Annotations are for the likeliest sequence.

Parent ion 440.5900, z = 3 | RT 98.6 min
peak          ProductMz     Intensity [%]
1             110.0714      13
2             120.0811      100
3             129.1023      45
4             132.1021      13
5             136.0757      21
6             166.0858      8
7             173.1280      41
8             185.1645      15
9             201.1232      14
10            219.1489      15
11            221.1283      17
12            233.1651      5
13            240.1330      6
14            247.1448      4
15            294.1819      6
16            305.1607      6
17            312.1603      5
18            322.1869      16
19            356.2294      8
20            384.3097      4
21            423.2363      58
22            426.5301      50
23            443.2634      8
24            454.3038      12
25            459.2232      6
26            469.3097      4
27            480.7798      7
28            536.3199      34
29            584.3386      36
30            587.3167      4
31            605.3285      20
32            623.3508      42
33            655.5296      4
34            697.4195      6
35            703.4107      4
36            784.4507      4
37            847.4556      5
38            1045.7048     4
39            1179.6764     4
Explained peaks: 322.1869 [y2], 423.2363 [y3], 536.3199 [y4], 623.3508 [y5], 356.2294 [b3], 469.3097 [b4], 584.3386 [b5], 697.4195 [b6], 784.4507 [b7], 305.1607 [y2-NH3], 605.3285 [y5-H2O], 240.1330 [b2-NH3], 120.0811 [b2-H2O++], 173.1280 [int(IS-CO)], 201.1232 [int(IS)]
Proposed peptides: {"KQVLDISITFR": "90%"}
Modified residues: none
Calculated monoisotopic mass: 1318.7609 Da
Precursor error: -9.6 ppm
Bonds covered: 7 of 10
From protein: Hyaluronan/mRNA-binding protein domain-containing protein (vig-1, H2KYR1)
Protein's organism: Caenorhabditis elegans
Measured neutral mass: 1318.748 Da

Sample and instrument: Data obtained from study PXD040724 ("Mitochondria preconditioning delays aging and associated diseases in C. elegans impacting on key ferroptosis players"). This one is from Caenorhabditis elegans. Recorded for this sample: material: whole worms; extract: tryptic digest of worm lysate. Enzyme used for proteolysis: trypsin. Acquired on Q Exactive.